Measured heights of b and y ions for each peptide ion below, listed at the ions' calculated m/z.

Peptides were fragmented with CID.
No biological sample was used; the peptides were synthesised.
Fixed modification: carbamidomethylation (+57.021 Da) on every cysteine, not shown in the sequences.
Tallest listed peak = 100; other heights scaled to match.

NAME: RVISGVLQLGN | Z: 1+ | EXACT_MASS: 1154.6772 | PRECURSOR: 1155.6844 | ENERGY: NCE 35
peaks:
1023.631; 100 (b_10),
966.609; 26 (b_9),
725.467; 25 (b_7),
853.525; 23 (b_8),
612.383; 8 (b_6),
456.293; 6 (b_4),
513.314; 3 (b_5),
431.225; 2 (y_4),
369.261; 2 (b_3),
900.515; 2 (y_9),
544.309; 2 (y_5),
787.431; 1 (y_8),
700.399; 1 (y_7),
999.583; 1 (y_10)
//

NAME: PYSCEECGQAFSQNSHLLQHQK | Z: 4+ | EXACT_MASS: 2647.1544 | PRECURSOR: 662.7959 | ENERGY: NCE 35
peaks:
733.879; 100 (y_12^2+),
769.397; 89 (y_13^2+),
861.937; 30 (y_15^2+),
766.271; 19 (b_6),
766.457; 19 (y_6),
637.229; 18 (b_5),
926.302; 17 (b_7),
833.426; 13 (y_14^2+),
628.304; 13 (y_16^3+),
574.961; 12 (y_15^3+),
513.267; 11 (y_13^3+),
796.687; 11 (y_20^3+),
616.828; 10 (y_10^2+),
767.676; 9 (y_19^3+),
941.860; 8 (b_16^2+),
941.952; 8 (y_16^2+),
1111.382; 7 (b_9),
489.588; 6 (y_12^3+),
552.799; 6 (y_9^2+),
508.186; 6 (b_4),
834.690; 5 (b_21^3+),
383.732; 5 (y_6^2+),
1182.419; 4 (b_10),
983.323; 4 (b_8),
540.289; 4 (y_4),
851.041; 4 (y_21^3+),
792.004; 4 (b_20^3+),
348.155; 4 (b_3),
261.123; 3 (b_2),
440.565; 3 (y_11^3+),
452.262; 3 (y_7^2+),
903.516; 3 (y_7),
998.402; 2 (b_17^2+),
671.318; 1 (y_17^3+),
275.171; 1 (y_2),
1006.474; 1 (y_17^2+),
327.190; 1 (y_5^2+),
412.230; 1 (y_3),
218.462; 1 (y_5^3+),
1070.995; 1 (y_18^2+),
495.778; 1 (y_8^2+),
990.548; 1 (y_8),
1104.591; 1 (y_9),
1054.944; 1 (b_18^2+),
1232.649; 1 (y_10),
411.555; 1 (y_10^3+),
1329.487; 1 (b_11)
//

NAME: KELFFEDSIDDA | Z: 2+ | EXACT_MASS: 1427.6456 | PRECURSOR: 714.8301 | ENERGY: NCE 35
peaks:
670.306; 100 (b_11^2+),
1109.551; 49 (b_9),
665.366; 42 (b_5),
518.297; 41 (b_4),
911.363; 36 (y_8),
794.408; 34 (b_6),
1224.578; 31 (b_10),
764.294; 25 (y_7),
909.435; 23 (b_7),
612.793; 17 (b_10^2+),
635.252; 16 (y_6),
996.467; 14 (b_8),
1058.431; 13 (y_9),
320.109; 11 (y_3),
371.229; 10 (b_3),
520.225; 8 (y_5),
258.145; 4 (b_2),
1171.515; 4 (y_10),
433.193; 3 (y_4),
555.279; 3 (b_9^2+),
205.082; 2 (y_2),
1339.605; 1 (b_11),
498.737; 1 (b_8^2+),
455.221; 1 (b_7^2+),
1300.558; 1 (y_11)
//

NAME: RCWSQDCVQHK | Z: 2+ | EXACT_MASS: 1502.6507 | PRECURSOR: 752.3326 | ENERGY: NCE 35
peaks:
1220.494; 100 (b_9),
833.336; 93 (b_6),
679.280; 89 (b_10^2+),
671.329; 68 (y_5),
1092.435; 37 (b_8),
718.309; 13 (b_5),
284.172; 12 (y_2),
1357.552; 10 (b_10),
993.367; 9 (b_7),
503.218; 7 (b_3),
786.356; 7 (y_6),
1001.447; 6 (y_8),
546.721; 6 (b_8^2+),
412.230; 5 (y_3),
501.227; 5 (y_8^2+),
511.299; 4 (y_4),
590.250; 4 (b_4),
1347.557; 3 (y_10),
1187.526; 3 (y_9),
914.415; 3 (y_7),
317.139; 2 (b_2),
610.750; 2 (b_9^2+),
674.282; 2 (y_10^2+),
497.187; 1 (b_7^2+),
594.267; 1 (y_9^2+),
417.172; 1 (b_6^2+)
//

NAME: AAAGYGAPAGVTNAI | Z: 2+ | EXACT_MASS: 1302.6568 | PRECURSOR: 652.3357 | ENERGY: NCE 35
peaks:
742.409; 100 (y_8),
562.262; 67 (b_7),
886.442; 41 (b_11),
418.230; 18 (y_4),
870.468; 16 (y_10),
434.203; 15 (b_5),
574.320; 13 (y_6),
730.352; 10 (b_9),
1172.569; 8 (b_14),
987.489; 8 (b_12),
1090.553; 7 (y_12),
1101.532; 7 (b_13),
491.225; 7 (b_6),
813.446; 6 (y_9),
517.298; 4 (y_5),
1033.531; 3 (y_11),
317.182; 3 (y_3),
787.373; 2 (b_10),
203.139; 2 (y_2),
271.140; 1 (b_4),
214.119; 1 (b_3),
645.357; 1 (y_7),
659.315; 1 (b_8),
1161.590; 1 (y_13)
//

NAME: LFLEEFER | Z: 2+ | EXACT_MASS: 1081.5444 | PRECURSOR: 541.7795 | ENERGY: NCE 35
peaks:
822.399; 100 (y_6),
709.315; 48 (y_5),
261.160; 47 (b_2),
580.273; 23 (y_4),
451.230; 12 (y_3),
374.244; 11 (b_3),
411.703; 8 (y_6^2+),
503.286; 8 (b_4),
969.468; 7 (y_7),
485.237; 6 (y_7^2+),
632.329; 4 (b_5),
304.162; 4 (y_2),
908.440; 4 (b_7),
779.397; 2 (b_6),
175.119; 2 (y_1),
355.161; 1 (y_5^2+),
290.640; 1 (y_4^2+)
//

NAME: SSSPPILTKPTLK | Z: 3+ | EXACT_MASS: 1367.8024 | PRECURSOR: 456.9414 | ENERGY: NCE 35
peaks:
597.876; 100 (y_11^2+),
554.360; 22 (y_10^2+),
555.314; 20 (b_11^2+),
175.071; 8 (b_2),
505.834; 5 (y_9^2+),
641.392; 4 (y_12^2+),
147.113; 3 (y_1),
687.440; 1 (y_6),
262.103; 1 (b_3),
344.224; 1 (y_6^2+),
586.392; 1 (y_5),
400.766; 1 (y_7^2+),
611.856; 1 (b_12^2+),
800.524; 1 (y_7),
1010.661; 1 (y_9),
458.297; 1 (y_4),
130.602; 1 (y_2^2+),
260.197; 1 (y_2),
361.245; 1 (y_3),
457.308; 1 (y_8^2+),
181.126; 1 (y_3^2+),
569.293; 1 (b_6),
913.608; 1 (y_8),
682.377; 1 (b_7),
359.156; 1 (b_4),
783.425; 1 (b_8)
//

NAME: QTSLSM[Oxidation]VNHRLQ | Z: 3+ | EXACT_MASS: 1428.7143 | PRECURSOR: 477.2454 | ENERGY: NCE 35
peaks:
500.753; 100 (y_8^2+),
600.811; 17 (y_10^2+),
557.295; 8 (y_9^2+),
457.237; 7 (y_7^2+),
642.330; 6 (b_11^2+),
553.320; 5 (y_4),
667.363; 4 (y_5),
416.262; 3 (y_3),
383.720; 3 (y_6^2+),
651.335; 3 (y_11^2+),
334.185; 3 (y_5^2+),
277.164; 2 (y_4^2+),
230.114; 1 (b_2),
766.432; 1 (y_6),
147.076; 1 (y_1),
317.146; 1 (b_3),
260.160; 1 (y_2),
430.230; 1 (b_4),
585.788; 1 (b_10^2+),
517.262; 1 (b_5),
664.297; 1 (b_6),
507.737; 1 (b_9^2+),
763.365; 1 (b_7),
877.408; 1 (b_8),
1000.499; 1 (y_8),
1170.568; 1 (b_10)
//

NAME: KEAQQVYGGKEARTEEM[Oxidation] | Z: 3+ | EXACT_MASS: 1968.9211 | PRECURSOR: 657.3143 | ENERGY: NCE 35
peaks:
921.420; 100 (y_16^2+),
856.899; 56 (y_15^2+),
881.367; 52 (y_7),
902.945; 34 (b_16^2+),
752.324; 29 (y_6),
684.367; 18 (b_6),
847.431; 17 (b_7),
1123.505; 15 (y_10),
904.452; 14 (b_8),
961.474; 13 (b_9),
1286.568; 10 (y_11),
681.287; 7 (y_5),
821.380; 7 (y_14^2+),
562.256; 6 (y_10^2+),
585.299; 6 (b_5),
693.322; 5 (y_12^2+),
1066.483; 5 (y_9),
723.378; 4 (b_13^2+),
1089.569; 4 (b_10),
457.241; 4 (b_4),
329.182; 4 (b_3),
1009.462; 3 (y_8),
525.186; 3 (y_4),
258.145; 3 (b_2),
295.096; 3 (y_2),
1385.637; 2 (y_12),
645.328; 2 (b_12^2+),
342.687; 1 (b_6^2+),
1289.648; 1 (b_12),
609.809; 1 (b_11^2+),
1513.695; 1 (y_13),
1218.611; 1 (b_11),
229.124; 1 (b_4^2+),
341.147; 1 (y_5^2+),
376.666; 1 (y_6^2+),
452.730; 1 (b_8^2+),
1641.754; 1 (y_14),
1675.840; 1 (b_15),
1546.797; 1 (b_14)
//

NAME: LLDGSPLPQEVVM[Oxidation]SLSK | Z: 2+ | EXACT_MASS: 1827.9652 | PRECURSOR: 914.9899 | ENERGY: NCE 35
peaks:
1133.587; 100 (y_10),
1343.724; 88 (y_12),
672.366; 24 (y_12^2+),
696.393; 17 (b_7),
567.297; 13 (y_10^2+),
680.365; 11 (y_6),
486.256; 10 (b_5),
744.392; 10 (y_14^2+),
793.445; 9 (b_8),
779.433; 9 (y_7),
801.906; 8 (y_15^2+),
581.296; 8 (y_5),
1149.615; 7 (b_11),
583.309; 6 (b_6),
1246.671; 6 (y_11),
858.448; 5 (y_16^2+),
1487.777; 5 (y_14),
1248.683; 4 (b_12),
434.261; 4 (y_4),
1430.756; 4 (y_13),
715.882; 4 (y_13^2+),
1050.547; 3 (b_10),
1395.719; 3 (b_13),
1602.804; 2 (y_15),
1595.835; 2 (b_15),
1036.534; 2 (y_9),
342.202; 1 (b_3),
347.229; 1 (y_3),
1482.751; 1 (b_14),
921.504; 1 (b_9),
623.839; 1 (y_11^2+),
908.476; 1 (y_8),
399.224; 1 (b_4),
1682.867; 1 (b_16),
454.742; 1 (y_8^2+)
//